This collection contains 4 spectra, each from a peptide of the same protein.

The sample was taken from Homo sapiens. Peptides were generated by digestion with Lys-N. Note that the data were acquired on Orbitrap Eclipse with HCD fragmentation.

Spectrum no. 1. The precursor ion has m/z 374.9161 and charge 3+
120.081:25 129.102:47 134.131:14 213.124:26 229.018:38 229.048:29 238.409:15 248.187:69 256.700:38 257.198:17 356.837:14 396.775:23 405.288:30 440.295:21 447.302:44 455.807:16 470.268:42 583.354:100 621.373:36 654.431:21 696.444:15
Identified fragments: 213.124: y2+; 470.268: y4+; 583.354: y5+; 696.444: y6+; 257.198: b2+; 129.102: b2++; 405.288: b7++; 455.807: b8++; 396.775: b7-NH3++; 447.302: b8-NH3++
Call: KKVAIIRTPP
Posterior probability: 99%
Not ruled out: none

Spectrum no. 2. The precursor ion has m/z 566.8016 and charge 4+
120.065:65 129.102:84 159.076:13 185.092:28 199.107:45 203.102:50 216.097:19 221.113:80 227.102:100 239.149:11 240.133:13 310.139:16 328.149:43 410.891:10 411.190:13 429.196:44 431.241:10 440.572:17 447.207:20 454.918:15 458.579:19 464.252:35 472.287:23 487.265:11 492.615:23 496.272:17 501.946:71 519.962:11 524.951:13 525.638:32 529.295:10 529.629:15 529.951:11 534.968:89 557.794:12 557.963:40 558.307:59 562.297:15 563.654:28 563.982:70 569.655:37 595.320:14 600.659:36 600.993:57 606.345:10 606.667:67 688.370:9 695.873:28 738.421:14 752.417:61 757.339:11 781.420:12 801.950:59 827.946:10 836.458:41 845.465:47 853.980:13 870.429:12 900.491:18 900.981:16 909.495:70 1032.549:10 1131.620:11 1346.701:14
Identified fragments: 120.065: y1+; 221.113: y2+; 447.207: y4+; 472.287: b4+; 870.429: b8+; 440.572: b12+++; 695.873: b13++; 464.252: b13+++; 752.417: b14++; 501.946: b14+++; 801.950: b15++; 534.968: b15+++; 845.465: b16++; 563.982: b16+++; 909.495: b17++; 606.667: b17+++; 203.102: y2-H2O+; 429.196: y4-H2O+; 239.149: b2-H2O+; 240.133: b2-NH3+; 836.458: b16-H2O++; 900.491: b17-H2O++; 900.981: b17-NH3++; 562.297: precursor-H2O++++; 199.107: int PE-CO; 216.097: int QS; 227.102: int PE; 310.139: int PET-H2O; 328.149: int PET
Call: KQSKPGEDLKHAALVSQPETT
Posterior probability: 99%
Not ruled out: none

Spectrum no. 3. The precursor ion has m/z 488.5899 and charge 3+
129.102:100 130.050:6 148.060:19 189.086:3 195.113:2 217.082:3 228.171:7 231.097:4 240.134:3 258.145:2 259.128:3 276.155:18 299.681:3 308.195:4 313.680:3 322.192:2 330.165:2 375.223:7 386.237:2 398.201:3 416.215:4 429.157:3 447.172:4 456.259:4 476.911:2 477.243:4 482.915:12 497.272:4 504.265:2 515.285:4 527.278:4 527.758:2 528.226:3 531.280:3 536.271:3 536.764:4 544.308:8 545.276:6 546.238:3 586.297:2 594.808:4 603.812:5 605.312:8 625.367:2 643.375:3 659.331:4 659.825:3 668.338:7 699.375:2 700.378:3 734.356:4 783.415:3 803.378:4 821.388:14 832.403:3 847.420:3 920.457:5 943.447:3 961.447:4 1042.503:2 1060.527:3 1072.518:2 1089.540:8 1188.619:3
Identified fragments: 148.060: y1+; 276.155: y2+; 375.223: y3+; 504.265: y4+; 605.312: y5+; 734.356: y6+; 821.388: y7+; 920.457: y8+; 603.812: y11++; 668.338: y12++; 258.145: b2+; 416.215: b4+; 544.308: b5+; 643.375: b6+; 322.192: b6++; 1089.540: b10+; 545.276: b10++; 1188.619: b11+; 594.808: b11++; 130.050: y1-H2O+; 259.128: y2-NH3+; 803.378: y7-H2O+; 659.331: y12-H2O++; 659.825: y12-NH3++; 240.134: b2-H2O+; 398.201: b4-H2O+; 527.278: b5-NH3+; 625.367: b6-H2O+; 313.680: b6-NH3++; 1072.518: b10-NH3+; 536.271: b10-H2O++; 536.764: b10-NH3++; 586.297: b11-NH3++; 482.915: precursor-NH3+++; 189.086: int SE-CO; 217.082: int SE; 228.171: int KV; 231.097: int ET; 330.165: int TEV; 386.237: int GTKV; 447.172: int SETE
Call: KEGTKVSETEVKE
Posterior probability: 99%
Not ruled out: none

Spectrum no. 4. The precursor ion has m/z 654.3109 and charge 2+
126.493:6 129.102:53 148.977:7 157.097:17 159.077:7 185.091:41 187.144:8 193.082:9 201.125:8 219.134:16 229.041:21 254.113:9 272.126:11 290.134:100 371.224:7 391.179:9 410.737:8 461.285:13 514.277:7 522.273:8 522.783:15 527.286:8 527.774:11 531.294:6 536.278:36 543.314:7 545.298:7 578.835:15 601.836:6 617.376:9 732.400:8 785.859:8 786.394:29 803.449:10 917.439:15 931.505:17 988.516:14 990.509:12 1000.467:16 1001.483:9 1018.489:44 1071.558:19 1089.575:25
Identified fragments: 193.082: y2+; 290.134: y3+; 391.179: y4+; 371.224: b3+; 543.314: b5+; 786.394: b7+; 917.439: b8+; 1018.489: b9+; 272.126: y3-H2O+; 1000.467: b9-H2O+
Call: KLEATQDMTPSS
Posterior probability: 99%
Not ruled out: none
Probably mixed in: KGFKGVDAQGTLS (2+), giving 219.134: y2+; 461.285: b4+; 617.376: b6+; 732.400: b7+; 988.516: b10+

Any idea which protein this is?
Microtubule-associated protein 2 (MAP2, P11137).